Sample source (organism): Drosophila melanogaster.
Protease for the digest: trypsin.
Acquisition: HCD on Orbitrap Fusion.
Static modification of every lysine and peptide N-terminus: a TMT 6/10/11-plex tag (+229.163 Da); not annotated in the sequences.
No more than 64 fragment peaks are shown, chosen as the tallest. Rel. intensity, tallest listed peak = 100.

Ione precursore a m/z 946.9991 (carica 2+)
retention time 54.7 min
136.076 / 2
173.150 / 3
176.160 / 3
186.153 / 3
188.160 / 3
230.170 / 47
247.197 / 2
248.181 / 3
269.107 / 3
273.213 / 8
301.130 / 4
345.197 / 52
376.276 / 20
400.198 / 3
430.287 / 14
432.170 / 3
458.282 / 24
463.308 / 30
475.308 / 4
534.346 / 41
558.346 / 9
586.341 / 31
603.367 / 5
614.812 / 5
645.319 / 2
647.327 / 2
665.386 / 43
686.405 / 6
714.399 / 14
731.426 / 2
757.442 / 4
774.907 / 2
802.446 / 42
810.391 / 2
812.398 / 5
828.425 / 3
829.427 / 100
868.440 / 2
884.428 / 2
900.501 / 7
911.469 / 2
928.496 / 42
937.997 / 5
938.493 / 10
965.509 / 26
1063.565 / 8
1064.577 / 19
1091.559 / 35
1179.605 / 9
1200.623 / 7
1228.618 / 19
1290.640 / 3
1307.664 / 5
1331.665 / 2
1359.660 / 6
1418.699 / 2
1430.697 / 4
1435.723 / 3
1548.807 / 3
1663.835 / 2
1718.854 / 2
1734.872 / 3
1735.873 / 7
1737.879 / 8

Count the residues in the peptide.
The peptide has 12 residues.

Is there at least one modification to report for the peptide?
No modifications to list.

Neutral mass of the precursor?
1891.984 Da [(m/z − 1.00728) × 2].

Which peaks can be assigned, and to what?
  136.076 immonium Y
  230.170 intact tag
  269.107 internal HM
  301.130 internal YH
  345.197 b1
  376.276 y1
  400.198 internal VYH
  430.287 a2
  432.170 internal YHM
  458.282 b2
  463.308 y2
  534.346 y3
  558.346 a3
  586.341 b3
  614.812 b8++
  665.386 y4
  686.405 a4
  714.399 b4
  774.907 y11++
  802.446 y5
  812.398 b5-NH3
  829.427 b5
  900.501 a6
  911.469 b6-NH3
  928.496 b6
  937.997 parent-H2O++
  938.493 parent-NH3++
  965.509 y6
  1063.565 a7
  1064.577 y7
  1091.559 b7
  1179.605 y8
  1200.623 a8
  1228.618 b8
  1290.640 y9-NH3
  1307.664 y9
  1331.665 a9
  1359.660 b9
  1418.699 y10-NH3
  1430.697 b10
  1435.723 y10
  1548.807 y11

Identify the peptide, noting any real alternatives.
DLQQDVYHMASK
P(correct): 0.99